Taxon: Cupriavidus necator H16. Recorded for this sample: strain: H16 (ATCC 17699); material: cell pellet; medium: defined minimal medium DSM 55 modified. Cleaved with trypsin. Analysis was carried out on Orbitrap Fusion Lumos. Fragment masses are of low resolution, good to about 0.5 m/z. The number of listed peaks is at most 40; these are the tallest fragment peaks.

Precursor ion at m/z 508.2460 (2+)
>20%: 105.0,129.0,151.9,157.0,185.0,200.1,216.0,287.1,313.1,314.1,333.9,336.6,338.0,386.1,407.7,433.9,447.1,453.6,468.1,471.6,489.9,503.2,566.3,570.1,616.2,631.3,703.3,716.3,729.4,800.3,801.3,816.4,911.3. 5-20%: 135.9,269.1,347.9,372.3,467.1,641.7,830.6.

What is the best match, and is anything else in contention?
SQAYVEYR
Certainty: 99%

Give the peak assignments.
Y immonium at 135.9; y1-H2O at 157.0; b2 at 216.0; b3-H2O at 269.1; b3 at 287.1; y2 at 338.0; y3 at 467.1; y4 at 566.3; y5 at 729.4; y6 at 800.3; y6 isotope at 801.3

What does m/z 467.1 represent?
The peak at m/z 467.1 is the ion y3, which here means the last 3 residues (EYR), charge 1+.

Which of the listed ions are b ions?
b2 and b3.